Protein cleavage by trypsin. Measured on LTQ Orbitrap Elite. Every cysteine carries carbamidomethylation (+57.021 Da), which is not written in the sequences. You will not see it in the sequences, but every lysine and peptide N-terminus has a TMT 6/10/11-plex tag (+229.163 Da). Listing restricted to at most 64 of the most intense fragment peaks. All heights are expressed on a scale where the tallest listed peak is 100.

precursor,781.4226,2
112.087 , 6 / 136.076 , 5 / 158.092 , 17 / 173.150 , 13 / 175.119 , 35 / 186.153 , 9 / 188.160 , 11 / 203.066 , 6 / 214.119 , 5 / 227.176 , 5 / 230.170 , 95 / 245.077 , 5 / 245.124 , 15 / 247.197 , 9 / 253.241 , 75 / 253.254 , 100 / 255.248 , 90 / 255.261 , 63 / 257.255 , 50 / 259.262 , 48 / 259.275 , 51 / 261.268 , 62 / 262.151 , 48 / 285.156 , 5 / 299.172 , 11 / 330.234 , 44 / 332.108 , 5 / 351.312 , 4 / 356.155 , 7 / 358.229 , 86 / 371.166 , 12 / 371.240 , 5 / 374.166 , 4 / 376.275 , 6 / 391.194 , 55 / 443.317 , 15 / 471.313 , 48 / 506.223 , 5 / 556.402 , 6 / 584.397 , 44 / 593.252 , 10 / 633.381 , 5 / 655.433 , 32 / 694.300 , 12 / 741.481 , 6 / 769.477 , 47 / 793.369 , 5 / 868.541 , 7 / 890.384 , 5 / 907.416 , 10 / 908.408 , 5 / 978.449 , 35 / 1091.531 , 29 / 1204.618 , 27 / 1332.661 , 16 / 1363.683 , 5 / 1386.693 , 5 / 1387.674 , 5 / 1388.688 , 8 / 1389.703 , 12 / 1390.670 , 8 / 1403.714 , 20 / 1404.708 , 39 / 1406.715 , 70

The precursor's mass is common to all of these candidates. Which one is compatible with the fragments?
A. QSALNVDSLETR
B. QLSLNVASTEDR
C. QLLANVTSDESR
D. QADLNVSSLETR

Answer: C, QLLANVTSDESR.

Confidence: confident, 99%
Peak labels:
  112.087 Imm-R-NH3
  158.092 y1-NH3
  175.119 y1
  230.170 whole tag
  245.124 y2-NH3
  262.151 y2
  285.156 int. ANV
  299.172 int. LAN
  330.234 a1
  332.108 int. SDE
  358.229 b1
  374.166 y3-NH3
  391.194 y3
  443.317 a2
  471.313 b2
  506.223 y4
  556.402 a3
  584.397 b3
  593.252 y5
  655.433 b4
  694.300 y6
  741.481 a5
  769.477 b5
  793.369 y7
  868.541 b6
  890.384 y8-NH3
  907.416 y8
  978.449 y9
  1091.531 y10
  1204.618 y11